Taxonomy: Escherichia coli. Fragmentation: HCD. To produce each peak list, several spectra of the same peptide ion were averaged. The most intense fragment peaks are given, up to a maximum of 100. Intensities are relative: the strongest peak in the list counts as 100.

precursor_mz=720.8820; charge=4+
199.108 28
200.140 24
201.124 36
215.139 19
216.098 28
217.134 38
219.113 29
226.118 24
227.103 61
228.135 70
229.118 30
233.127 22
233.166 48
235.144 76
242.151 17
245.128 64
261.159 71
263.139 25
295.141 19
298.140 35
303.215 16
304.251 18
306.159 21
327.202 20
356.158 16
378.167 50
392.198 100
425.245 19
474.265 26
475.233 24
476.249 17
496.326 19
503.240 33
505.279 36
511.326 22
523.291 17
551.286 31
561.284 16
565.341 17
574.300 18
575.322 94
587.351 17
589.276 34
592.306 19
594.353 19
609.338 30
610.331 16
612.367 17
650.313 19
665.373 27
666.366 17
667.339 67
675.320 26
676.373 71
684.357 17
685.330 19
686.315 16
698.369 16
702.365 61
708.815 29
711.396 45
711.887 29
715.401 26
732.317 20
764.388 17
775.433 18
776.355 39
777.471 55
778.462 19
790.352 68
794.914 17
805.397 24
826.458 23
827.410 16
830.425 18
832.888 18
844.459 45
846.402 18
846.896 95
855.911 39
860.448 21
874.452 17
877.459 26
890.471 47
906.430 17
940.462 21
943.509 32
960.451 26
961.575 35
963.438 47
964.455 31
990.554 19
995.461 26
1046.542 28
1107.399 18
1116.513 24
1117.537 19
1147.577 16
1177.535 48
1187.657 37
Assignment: LNVPENPIIPYIEGDGIGVDVTPAM[Oxidation]LK 0.90
Modified residues: oxidation on M25
Share of listed intensity explained: 20%
Source protein: Isocitrate dehydrogenase [NADP] (icd, P08200)
Protein positions: 21-47
Order not shown by the fragments: L1-N2, P4-N6, P10-G14, D15-I17, G18-V19, P23-K27
Fragment ions: a2 at 200.140, b2 at 228.135, b3 at 327.202, y5-64 at 511.326, y5 at 575.322, y6-64 at 612.367, b6-17 at 650.313, y13^2 at 666.366, b6 at 667.339, y6 at 676.373, b7 at 764.388, y7 at 775.433, y8-64 at 826.458, b8-17 at 860.448, b8 at 877.459, y8 at 890.471, b9 at 990.554, y10 at 1046.542